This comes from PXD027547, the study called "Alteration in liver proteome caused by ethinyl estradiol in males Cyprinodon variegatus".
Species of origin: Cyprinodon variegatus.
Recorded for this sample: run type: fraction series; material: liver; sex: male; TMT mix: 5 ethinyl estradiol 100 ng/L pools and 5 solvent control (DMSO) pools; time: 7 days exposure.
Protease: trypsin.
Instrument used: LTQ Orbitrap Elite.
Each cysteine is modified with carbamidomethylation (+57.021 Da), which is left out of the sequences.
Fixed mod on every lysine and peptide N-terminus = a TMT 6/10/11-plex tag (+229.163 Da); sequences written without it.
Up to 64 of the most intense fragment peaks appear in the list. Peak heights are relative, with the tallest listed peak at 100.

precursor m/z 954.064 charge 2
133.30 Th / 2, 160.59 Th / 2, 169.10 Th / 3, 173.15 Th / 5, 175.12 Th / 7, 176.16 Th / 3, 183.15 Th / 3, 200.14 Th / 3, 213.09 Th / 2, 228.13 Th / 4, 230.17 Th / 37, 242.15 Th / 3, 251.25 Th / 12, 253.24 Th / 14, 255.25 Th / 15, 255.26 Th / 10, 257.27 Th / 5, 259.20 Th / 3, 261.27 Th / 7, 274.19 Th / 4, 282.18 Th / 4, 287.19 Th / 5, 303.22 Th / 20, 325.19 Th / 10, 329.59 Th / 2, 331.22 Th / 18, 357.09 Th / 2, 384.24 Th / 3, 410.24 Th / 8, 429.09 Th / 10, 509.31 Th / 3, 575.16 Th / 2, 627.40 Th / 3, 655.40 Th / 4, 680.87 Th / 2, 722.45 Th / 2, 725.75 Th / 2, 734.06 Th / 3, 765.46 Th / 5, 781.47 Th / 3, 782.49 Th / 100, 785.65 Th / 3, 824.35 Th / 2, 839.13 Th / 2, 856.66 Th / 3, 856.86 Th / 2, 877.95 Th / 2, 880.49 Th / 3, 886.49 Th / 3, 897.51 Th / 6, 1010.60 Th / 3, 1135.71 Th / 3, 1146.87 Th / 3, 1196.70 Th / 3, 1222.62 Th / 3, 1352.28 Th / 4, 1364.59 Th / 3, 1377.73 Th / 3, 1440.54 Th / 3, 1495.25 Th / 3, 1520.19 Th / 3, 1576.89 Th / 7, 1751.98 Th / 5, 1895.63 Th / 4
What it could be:
  TPLNLEIDPAIQVVR	99%
Molecular formula: C83[13C]4H148N21[15N]O25
Share of listed intensity explained: 59%
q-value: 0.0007
Source protein: Keratin 8 (A0A3Q2DAH1)
Residues: 99-113
Protein's organism: Cyprinodon variegatus
Measured neutral mass: 1906.113 Da
Termini: one end was not made by the enzyme
Residues the ladder does not order: P2-N4, L5-E6, P9-V13
Fragment matches:
175.12 → y1
274.19 → y2
782.49 → y7
1576.89 → y14
331.22 → b1
655.40 → b4
897.51 → b6
1010.60 → b7
765.46 → y7-NH3
880.49 → b6-NH3
303.22 → a1
627.40 → a4
169.10 → internal-PA
200.14 → internal-LN-CO
213.09 → internal-DP
228.13 → internal-LN
242.15 → internal-IQ
282.18 → internal-PAI
325.19 → internal-PLN
410.24 → internal-PAIQ
509.31 → internal-PAIQV
230.17 → cleaved tag